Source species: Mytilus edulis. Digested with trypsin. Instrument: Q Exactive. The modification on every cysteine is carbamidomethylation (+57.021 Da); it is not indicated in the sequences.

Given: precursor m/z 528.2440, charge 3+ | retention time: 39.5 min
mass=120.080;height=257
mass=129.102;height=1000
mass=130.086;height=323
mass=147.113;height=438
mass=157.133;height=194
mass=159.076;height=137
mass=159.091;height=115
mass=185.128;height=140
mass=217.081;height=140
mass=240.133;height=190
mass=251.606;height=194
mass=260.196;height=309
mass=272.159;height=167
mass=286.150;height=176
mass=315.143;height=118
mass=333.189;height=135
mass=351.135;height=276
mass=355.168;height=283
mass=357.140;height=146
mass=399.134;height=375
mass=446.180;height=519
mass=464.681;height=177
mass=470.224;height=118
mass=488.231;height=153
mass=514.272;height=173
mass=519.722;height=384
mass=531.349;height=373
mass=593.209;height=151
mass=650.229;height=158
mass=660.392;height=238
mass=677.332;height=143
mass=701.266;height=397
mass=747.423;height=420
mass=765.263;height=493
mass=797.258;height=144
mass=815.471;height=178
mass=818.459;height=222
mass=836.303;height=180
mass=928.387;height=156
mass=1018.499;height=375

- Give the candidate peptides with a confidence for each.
  RECM(ox)GDASESALLK [0.99]

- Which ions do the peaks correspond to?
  {"y1": 147.113, "y2": 260.196, "y5": 531.349, "y6": 660.392, "y7": 747.423, "y8": 818.459, "b2": 286.150, "b3": 446.180, "b4": 593.209, "b6": 765.263, "b7": 836.303, "y1-18": 129.102, "y1-17": 130.086, "b6-64": 701.266, "int(SAL)": 272.159}

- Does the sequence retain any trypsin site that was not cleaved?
  Yes; the enzyme missed 1, after R1.

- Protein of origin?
  Sodium/potassium-transporting ATPase subunit alpha (MEDL_63208, A0A8S3V086), residues 455 to 468 (not unique: other genes encoding it, 2).